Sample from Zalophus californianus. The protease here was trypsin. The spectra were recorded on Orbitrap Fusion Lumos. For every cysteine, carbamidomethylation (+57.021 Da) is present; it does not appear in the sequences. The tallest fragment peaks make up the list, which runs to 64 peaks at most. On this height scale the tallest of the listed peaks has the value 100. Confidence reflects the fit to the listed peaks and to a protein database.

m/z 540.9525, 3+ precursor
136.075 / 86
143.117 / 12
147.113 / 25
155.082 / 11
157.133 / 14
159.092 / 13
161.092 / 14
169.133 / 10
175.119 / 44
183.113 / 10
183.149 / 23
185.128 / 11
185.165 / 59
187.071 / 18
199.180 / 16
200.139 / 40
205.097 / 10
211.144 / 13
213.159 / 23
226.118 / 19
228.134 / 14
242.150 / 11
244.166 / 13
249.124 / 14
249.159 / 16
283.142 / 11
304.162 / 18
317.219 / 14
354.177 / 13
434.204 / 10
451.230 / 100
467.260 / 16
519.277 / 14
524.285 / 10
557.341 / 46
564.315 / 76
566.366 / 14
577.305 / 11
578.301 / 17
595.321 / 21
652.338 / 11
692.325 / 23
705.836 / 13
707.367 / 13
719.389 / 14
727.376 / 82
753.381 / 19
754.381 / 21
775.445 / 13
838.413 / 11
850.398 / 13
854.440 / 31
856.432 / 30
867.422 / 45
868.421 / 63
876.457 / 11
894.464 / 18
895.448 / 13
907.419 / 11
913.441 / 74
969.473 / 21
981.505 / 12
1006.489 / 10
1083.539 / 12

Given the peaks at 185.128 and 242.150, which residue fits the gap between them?
With a residue mass of 57.021, glycine (G) matches the gap of 57.022.

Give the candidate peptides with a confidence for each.
- LAGPQAGLGEYLFER - 99%

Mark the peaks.
136.075	imm Y
155.082	int GP
157.133	a2
175.119	y1
185.128	b2
187.071	int GE
226.118	y3 2+
228.134	int GLG
242.150	b3
283.142	int GPQ
304.162	y2
354.177	int AGPQ
434.204	y3-NH3
451.230	y3
467.260	b5
524.285	int PQAGLG
564.315	y4
577.305	b7-H2O
595.321	b7
727.376	y5
754.381	y14 2+
838.413	y6-H2O
876.457	b10-H2O
894.464	b10
913.441	y7
1083.539	y9